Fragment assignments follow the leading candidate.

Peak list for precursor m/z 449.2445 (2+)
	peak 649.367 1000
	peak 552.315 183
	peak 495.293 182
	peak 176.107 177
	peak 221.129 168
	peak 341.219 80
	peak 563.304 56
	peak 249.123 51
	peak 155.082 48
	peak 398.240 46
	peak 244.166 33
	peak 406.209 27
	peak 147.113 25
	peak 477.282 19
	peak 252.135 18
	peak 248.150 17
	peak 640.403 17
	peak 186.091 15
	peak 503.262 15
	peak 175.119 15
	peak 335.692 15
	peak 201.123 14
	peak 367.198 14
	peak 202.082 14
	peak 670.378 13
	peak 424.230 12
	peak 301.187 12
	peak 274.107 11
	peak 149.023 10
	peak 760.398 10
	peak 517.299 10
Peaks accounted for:
ion	m/z
y1 +K	147.113
y2 +P	244.166
y3 +G	301.187
y4 +P	398.240
y5 +P	495.293
y5++	248.150
y6 +G	552.315
y7 +P	649.367
b2 +FT	249.123
y8-NH3++	367.198
a2	221.129
int PG	155.082
int PGP	252.135
int PGPPG	406.209
int PGPPGP	503.262
Peptide call: FTPGPPGPK [firm, 99%]
Calculated mass: 896.4756 Da
Mass error: -1.3 ppm
Intensity explained: 79%
Cleavages seen: 7 of 8
Protein match: Structural maintenance of chromosomes flexible hinge domain-containing protein 1 (Smchd1, Q6P5D8)
Position in protein: 1225-1233
Protein's organism: Mus musculus
Observed mass: 896.474 Da
Residues the ladder does not order: F1-T2

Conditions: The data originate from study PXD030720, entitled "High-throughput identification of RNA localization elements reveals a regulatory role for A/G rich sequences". Sample origin: Mus musculus. Recorded for this sample: material: RNA pull-down eluate from differentiated neuronal cell lysate; extract: desthiobiotinylated RNA affinity purification. Proteins were subjected to digestion with trypsin. These spectra were measured on Q Exactive HF. Multiply charged fragments may be listed at their singly charged m/z, since the data were charge-deconvoluted.